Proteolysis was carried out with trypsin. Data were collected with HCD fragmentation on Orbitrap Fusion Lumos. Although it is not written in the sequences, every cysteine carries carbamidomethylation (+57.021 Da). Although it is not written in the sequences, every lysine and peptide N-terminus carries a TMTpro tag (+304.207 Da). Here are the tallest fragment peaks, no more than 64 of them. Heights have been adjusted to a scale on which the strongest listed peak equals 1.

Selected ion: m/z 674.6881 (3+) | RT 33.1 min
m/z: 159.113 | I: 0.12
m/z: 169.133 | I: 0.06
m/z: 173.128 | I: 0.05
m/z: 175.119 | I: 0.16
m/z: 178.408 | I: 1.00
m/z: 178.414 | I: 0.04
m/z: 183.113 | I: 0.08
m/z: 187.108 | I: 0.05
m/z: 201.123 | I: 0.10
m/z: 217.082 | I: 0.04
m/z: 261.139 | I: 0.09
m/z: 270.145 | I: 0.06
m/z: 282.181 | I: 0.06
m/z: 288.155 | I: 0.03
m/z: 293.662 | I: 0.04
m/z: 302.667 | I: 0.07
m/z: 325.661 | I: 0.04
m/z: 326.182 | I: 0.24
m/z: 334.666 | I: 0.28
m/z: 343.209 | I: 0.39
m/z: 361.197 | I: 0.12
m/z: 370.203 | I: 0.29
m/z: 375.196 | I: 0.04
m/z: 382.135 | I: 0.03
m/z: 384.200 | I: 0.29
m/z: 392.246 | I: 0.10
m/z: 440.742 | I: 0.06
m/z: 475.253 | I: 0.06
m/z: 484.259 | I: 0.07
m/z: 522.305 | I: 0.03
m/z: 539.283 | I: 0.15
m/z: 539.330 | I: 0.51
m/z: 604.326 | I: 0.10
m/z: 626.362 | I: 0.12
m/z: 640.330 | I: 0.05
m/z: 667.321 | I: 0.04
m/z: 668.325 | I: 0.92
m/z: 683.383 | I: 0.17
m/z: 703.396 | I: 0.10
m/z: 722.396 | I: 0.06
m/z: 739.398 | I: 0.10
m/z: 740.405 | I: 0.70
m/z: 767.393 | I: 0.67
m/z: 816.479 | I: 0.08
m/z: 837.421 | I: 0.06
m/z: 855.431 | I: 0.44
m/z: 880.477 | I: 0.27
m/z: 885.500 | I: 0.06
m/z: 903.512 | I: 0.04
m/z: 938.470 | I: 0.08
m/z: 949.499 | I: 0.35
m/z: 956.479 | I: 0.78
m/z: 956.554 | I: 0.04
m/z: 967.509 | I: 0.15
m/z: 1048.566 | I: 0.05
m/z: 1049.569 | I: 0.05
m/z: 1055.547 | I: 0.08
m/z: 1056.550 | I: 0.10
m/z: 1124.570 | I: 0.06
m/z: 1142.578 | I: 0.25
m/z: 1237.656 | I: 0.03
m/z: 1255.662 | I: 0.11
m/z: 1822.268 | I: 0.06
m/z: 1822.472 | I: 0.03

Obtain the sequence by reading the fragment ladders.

The precursor appears at m/z 674.6881 with charge 3+; its neutral mass is 2021.042 Da.

Series: y; read from: C-terminus; start: water plus a proton (19.018):
y1 175.119: +156.101 = R
y3 343.209: +168.090 = perhaps A + P (order unknown)
y5 539.330: +196.121 = perhaps P + V (order unknown)
y6 626.362: +87.032 = S
y7 683.383: +57.021 = G
y8 740.405: +57.022 = G
y9 855.431: +115.026 = D
y10 956.479: +101.048 = T
y11 1055.547: +99.068 = V
y12 1142.578: +87.031 = S
y13 1255.662: +113.084 = L/I
Gap between the last y ion and the whole peptide (MH+): 766.39 = a stretch of undetermined residues

b series, reading in from the N-terminus, initial value a proton (1.007):
b1 392.246: +391.239 = S with the terminal +304.21
b2 539.283: +147.037 = M(+15.99)
b3 668.325: +129.042 = E
b4 767.393: +99.068 = V
b5 880.477: +113.084 = L/I
b6 967.509: +87.032 = S

Reading, N- to C-terminus: SM[+15.9949]EVLSVTDGGS[gap 196.121][gap 168.090]R (unresolved stretches are given as masses). Read L as L or I.

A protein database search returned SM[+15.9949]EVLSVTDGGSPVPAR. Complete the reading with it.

196.121 Da is PV, whose residues add up to 196.121.
168.090 Da is PA, whose residues add up to 168.090.
The peptide's calculated mass is 2021.042 Da.

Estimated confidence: secure, 99%
What each peak is: 159.113 -> int SV-CO, 173.128 -> int LS-CO, 175.119 -> y1, 183.113 -> int LS-H2O, 187.108 -> int SV, 201.123 -> int LS, 217.082 -> int TD, 270.145 -> int SVT-H2O, 288.155 -> int SVT, 326.182 -> y3-NH3, 343.209 -> y3, 392.246 -> b1, 522.305 -> y5-NH3, 539.283 -> b2, 539.330 -> y5, 604.326 -> b3-CH4SO, 626.362 -> y6, 640.330 -> a3, 668.325 -> b3, 683.383 -> y7, 703.396 -> b4-CH4SO, 722.396 -> y8-H2O, 739.398 -> a4, 740.405 -> y8, 767.393 -> b4, 816.479 -> b5-CH4SO, 837.421 -> y9-H2O, 855.431 -> y9, 880.477 -> b5, 903.512 -> b6-CH4SO, 938.470 -> y10-H2O, 949.499 -> b6-H2O, 956.479 -> y10, 967.509 -> b6, 1048.566 -> b7-H2O, 1049.569 -> b7-H2O iso1, 1055.547 -> y11, 1056.550 -> y11 iso1, 1124.570 -> y12-H2O, 1142.578 -> y12, 1237.656 -> y13-H2O, 1255.662 -> y13